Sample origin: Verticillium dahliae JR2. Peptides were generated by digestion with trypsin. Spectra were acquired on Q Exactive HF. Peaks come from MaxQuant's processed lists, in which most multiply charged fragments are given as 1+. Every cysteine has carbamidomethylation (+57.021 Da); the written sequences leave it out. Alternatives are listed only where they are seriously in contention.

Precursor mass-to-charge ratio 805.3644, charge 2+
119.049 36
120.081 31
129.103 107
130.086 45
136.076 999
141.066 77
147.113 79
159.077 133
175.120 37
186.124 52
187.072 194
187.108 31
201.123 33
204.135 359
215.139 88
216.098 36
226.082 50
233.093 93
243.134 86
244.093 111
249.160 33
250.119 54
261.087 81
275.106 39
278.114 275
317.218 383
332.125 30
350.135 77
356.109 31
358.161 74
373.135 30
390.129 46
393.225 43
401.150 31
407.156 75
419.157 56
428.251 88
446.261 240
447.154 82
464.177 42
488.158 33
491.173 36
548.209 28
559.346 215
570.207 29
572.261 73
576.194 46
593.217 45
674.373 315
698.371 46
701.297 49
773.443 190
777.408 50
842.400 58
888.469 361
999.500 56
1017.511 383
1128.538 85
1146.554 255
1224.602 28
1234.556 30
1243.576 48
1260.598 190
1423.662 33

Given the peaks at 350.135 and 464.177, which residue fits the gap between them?
It works out to 114.042, which fits asparagine (N) (residue mass 114.043).

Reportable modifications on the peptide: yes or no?
No, there is none to report.

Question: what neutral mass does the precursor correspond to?
1608.714 Da, obtained as 2 × (m/z − 1.00728).

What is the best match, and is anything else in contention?
#1 GEYNEEDVDLELGK (99%)

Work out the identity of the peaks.
y1-H2O = 129.10; y1-NH3 = 130.09; imm(Y) = 136.08; y1 = 147.11; a2 = 159.08; y2-H2O = 186.12; b2 = 187.07; y2-NH3 = 187.11; y2 = 204.14; internal LE-CO = 215.14; internal NE-CO = 216.10; internal NE-H2O = 226.08; internal LE = 243.13; internal NE = 244.09; internal YN-CO = 250.12; internal YN = 278.11; y3 = 317.22; b3-H2O = 332.13; b3 = 350.14; internal DLE = 358.16; internal NEE = 373.14; internal EYN = 407.16; y4-H2O = 428.25; y4 = 446.26; b4-NH3 = 447.15; b4 = 464.18; y5 = 559.35; b5-NH3 = 576.19; b5 = 593.22; y6 = 674.37; y7 = 773.44; y8 = 888.47; y9-H2O = 999.50; y9 = 1017.51; y10-H2O = 1128.54; y10 = 1146.55; y11-NH3 = 1243.58; y11 = 1260.60; y12 = 1423.66

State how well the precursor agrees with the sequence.
Since the calculated m/z is 805.3650, the error works out to -0.8 ppm.